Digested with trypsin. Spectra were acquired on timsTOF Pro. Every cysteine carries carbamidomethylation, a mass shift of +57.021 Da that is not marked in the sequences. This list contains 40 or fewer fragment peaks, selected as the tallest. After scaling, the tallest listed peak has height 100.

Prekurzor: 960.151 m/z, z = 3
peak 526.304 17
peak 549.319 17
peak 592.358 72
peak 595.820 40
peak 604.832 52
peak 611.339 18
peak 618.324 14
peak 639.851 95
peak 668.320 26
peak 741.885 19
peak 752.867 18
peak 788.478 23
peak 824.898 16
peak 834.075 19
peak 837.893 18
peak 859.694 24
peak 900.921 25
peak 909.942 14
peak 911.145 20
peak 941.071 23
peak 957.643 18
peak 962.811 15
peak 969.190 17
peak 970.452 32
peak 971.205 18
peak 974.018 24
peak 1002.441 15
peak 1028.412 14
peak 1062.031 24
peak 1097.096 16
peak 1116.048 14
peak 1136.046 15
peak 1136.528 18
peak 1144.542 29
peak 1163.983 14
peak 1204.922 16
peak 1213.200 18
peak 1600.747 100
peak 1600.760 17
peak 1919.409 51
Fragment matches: 1600.75 y14+; 592.36 b6+; 788.48 b8+; 639.85 b12++; 595.82 b11-NH3++; 668.32 internal PLQDDV
Ranked matches:
#1 RAPPGIPVYQQAPLQDDVWEALDGDK	uncertain, 60%